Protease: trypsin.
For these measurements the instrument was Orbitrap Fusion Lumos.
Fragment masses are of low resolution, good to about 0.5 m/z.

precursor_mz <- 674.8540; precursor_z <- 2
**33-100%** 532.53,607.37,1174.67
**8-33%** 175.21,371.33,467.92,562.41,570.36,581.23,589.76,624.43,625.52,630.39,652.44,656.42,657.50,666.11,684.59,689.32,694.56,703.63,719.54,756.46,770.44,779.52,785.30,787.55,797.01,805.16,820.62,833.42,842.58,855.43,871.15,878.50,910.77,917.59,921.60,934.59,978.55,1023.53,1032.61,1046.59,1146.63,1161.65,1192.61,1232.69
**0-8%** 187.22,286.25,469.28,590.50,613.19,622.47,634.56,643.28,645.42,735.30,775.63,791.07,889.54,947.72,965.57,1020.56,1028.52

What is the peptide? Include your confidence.
VADEFYPRPVR (firm)

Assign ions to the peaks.
175.21	y1
371.33	y3
624.43	y5
787.55	y6
934.59	y7
467.92	y7 2+
532.53	y8 2+
286.25	b3
562.41	b5
978.55	b8
1174.67	b10
607.37	y5-NH3
770.44	y6-NH3
917.59	y7-NH3
1046.59	y8-NH3
1161.65	y9-NH3
1232.69	y10-NH3
1146.63	a10
666.11	precursor-H2O 2+

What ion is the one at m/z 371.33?
m/z 371.33, ion y3, the last 3 residues (PVR), charge 1+.

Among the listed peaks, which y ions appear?
y1, y3, y5, y6, y7 and y8.

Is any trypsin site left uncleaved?
None were missed.